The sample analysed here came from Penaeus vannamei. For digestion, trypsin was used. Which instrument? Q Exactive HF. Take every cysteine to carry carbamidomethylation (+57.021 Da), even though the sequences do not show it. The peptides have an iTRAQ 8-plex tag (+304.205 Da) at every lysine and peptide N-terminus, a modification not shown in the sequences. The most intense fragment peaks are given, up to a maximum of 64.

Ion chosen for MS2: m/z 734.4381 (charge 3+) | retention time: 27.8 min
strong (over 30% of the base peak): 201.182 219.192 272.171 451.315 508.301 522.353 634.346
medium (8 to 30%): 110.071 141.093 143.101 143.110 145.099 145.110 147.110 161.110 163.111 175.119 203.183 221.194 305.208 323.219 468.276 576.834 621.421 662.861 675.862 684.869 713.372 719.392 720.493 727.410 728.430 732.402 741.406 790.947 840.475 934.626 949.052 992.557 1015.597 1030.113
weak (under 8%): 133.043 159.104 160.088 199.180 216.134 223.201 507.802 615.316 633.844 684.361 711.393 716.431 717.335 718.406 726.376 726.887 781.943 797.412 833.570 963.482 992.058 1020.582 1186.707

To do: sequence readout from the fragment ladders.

The precursor at m/z 734.4381 with charge 3+ has a neutral mass of 2200.292 Da.

Reading from the C-terminal end, the y series starts at water plus a proton (19.018):
y1 451.315: +432.297 = K(+304.21)
y2 522.353: +71.038 = A
y3 621.421: +99.068 = V
y4 720.493: +99.072 = V
y5 833.570: +113.077 = L/I
y6 934.626: +101.056 = T
y8 1186.707: +252.081 = a gap, perhaps D + H
From the last y ion to the whole peptide (MH+): 1014.59 = an open gap

b ladder from the N-terminus, baseline proton = 1.007:
b1 468.276: +467.269 = Y with the terminal +304.21
b3 1015.597: +547.321 = a gap, perhaps D + K(+304.21)

These steps get as far as Y[547.321 Da][252.081 Da]TLVVAK, leaving the gaps open. Leu and Ile weigh the same, so both are written L.

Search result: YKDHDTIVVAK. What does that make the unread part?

547.321 Da is K(itraq8)D, whose residues add up to 547.327.
252.081 Da is HD, whose residues add up to 252.086.
Its calculated mass is 2200.298 Da, and the precursor gives 2200.292.

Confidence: very high
Explained peaks: 451.32 is y1+ +K | 522.35 is y2+ +A | 621.42 is y3+ +V | 720.49 is y4+ +V | 833.57 is y5+ +I | 934.63 is y6+ +T | 1186.71 is y8+ +HD | 468.28 is b1+ +Y | 1015.60 is b3+ +KD | 508.30 is b3++ | 576.83 is b4++ +H | 634.35 is b5++ +D | 684.87 is b6++ +T | 741.41 is b7++ +I | 790.95 is b8++ +V | 840.48 is b9++ +V | 675.86 is b6-H2O++ | 732.40 is b7-H2O++ | 781.94 is b8-H2O++ | 728.43 is p-H2O+++ | 110.07 is immonium H